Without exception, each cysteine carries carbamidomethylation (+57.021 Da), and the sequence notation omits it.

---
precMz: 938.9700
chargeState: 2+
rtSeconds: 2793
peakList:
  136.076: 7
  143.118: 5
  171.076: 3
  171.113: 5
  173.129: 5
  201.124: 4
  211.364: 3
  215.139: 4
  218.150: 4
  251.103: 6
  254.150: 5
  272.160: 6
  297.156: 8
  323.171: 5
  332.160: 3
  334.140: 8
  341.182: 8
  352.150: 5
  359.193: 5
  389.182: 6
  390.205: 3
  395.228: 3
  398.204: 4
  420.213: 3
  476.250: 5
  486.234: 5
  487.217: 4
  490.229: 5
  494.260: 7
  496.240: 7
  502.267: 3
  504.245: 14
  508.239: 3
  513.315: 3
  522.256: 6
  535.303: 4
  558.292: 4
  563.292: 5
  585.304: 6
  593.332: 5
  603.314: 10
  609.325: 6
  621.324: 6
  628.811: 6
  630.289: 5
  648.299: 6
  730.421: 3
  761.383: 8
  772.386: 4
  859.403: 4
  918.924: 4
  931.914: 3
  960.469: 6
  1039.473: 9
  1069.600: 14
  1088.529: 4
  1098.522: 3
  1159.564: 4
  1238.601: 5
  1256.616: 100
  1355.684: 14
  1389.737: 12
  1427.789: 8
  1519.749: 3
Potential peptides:
  GLTSYVPAQTSYIYDAK 99%
Formula: C86H129N19O28; Theoretical neutral mass: 1875.9254 Da; Intensity explained: 65%; Cleavages seen: 12 of 16; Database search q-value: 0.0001; Protein: Penicillin-binding protein 1B (mrcA, P74216); Residues: 64-80; Taxon: Synechocystis sp.; Measured neutral mass: 1875.925 Da
Marked peaks:
ion	m/z
y2	218.150
y4	496.240
y5	609.325
y6	772.386
y8	960.469
y9	1088.529
y10	1159.564
y11	1256.616
y11^2	628.811
y12	1355.684
b2	171.113
b3	272.160
b4	359.193
b5	522.256
b6	621.324
y2-NH3	201.124
y11-H2O	1238.601
b3-H2O	254.150
b4-H2O	341.182
b5-H2O	504.245
b6-H2O	603.314
a2	143.118
a5	494.260
a6	593.332
internal LT	215.139
internal SY	251.103
internal PAQ	297.156
internal TSY-H2O	334.140
internal TSY	352.150
internal PAQT	398.204
internal PAQTSY	648.299
imm Y	136.076

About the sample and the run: Sample source (organism): Synechocystis sp. PCC 6803 substr. GT-I. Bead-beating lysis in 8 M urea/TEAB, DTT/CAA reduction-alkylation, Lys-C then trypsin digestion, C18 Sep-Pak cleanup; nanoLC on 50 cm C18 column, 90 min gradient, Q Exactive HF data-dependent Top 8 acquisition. Conditions of this sample: strain: PCC 6803 substrain GT-I; material: cells; medium: BG-11; setting: turbidostat photobioreactor, artificial day-night light regime, 7% CO2. Digest: trypsin. Setup: Q Exactive HF, HCD.